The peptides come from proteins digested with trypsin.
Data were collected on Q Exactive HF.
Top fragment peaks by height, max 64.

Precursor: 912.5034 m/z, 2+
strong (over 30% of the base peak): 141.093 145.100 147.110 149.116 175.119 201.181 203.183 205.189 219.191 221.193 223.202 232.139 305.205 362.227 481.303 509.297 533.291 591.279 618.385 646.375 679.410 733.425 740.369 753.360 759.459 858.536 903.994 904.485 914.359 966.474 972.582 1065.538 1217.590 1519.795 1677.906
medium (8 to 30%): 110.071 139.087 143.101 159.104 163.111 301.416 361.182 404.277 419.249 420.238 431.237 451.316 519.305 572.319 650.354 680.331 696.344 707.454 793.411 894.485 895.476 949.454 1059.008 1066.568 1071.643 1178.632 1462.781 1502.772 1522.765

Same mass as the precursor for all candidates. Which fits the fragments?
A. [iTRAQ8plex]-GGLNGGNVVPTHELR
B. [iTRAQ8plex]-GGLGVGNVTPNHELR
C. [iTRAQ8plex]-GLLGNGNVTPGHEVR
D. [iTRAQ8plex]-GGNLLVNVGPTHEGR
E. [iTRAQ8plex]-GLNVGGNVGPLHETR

The answer is D. b and y ions with a match: 5 for A, 3 for B, 5 for C, 16 for D and 2 for E.

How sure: very strong, 99%
Peak labels:
- 175.119: y1+
- 232.139: y2+
- 361.182: y3+
- 696.344: y6+
- 753.360: y7+
- 966.474: y9+
- 1065.538: y10+
- 1178.632: y11+
- 1462.781: y14+
- 419.249: b2+
- 533.291: b3+
- 646.375: b4+
- 759.459: b5+
- 858.536: b6+
- 972.582: b7+
- 1071.643: b8+
- 949.454: y9-NH3+
- 618.385: a4+
- 903.994: precursor-NH3++
- 110.071: Imm-H